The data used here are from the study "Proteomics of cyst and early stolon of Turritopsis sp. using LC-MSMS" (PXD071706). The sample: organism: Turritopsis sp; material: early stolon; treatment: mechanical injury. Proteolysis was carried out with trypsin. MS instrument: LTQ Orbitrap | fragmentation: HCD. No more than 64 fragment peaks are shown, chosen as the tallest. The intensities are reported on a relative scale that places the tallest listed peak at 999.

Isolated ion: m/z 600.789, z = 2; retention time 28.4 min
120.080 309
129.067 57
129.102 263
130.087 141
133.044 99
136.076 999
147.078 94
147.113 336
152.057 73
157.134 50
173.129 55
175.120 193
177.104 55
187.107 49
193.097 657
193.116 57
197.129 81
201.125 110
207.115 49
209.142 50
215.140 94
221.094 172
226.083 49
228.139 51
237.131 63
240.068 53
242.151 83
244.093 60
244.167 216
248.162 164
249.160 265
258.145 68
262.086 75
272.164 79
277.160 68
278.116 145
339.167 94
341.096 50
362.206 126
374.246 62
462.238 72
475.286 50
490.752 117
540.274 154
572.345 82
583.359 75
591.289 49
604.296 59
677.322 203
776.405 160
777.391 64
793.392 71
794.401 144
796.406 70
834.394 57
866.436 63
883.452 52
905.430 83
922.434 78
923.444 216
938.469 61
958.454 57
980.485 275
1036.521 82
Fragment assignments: 147.113 y1, 248.162 y2, 540.274 y4, 677.322 y5, 339.167 y5(2+), 776.405 y6, 462.238 y7(2+), 980.485 y8, 490.752 y8(2+), 221.094 b2, 278.116 b3, 129.102 y1-H2O, 130.087 y1-NH3, 193.097 a2, 120.080 immonium F, 136.076 immonium Y
Matches:
  GYGFVHYETK, probability 99%
PTMs: none | Formula: C57H77N13O16 | Calculated monoisotopic mass: 1199.5611 Da | Share of listed intensity explained: 52% | Bonds covered: 7 of 9 | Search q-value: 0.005 | Neutral mass: 1199.563 Da | Order taken from the database: G1-Y2, Y7-E8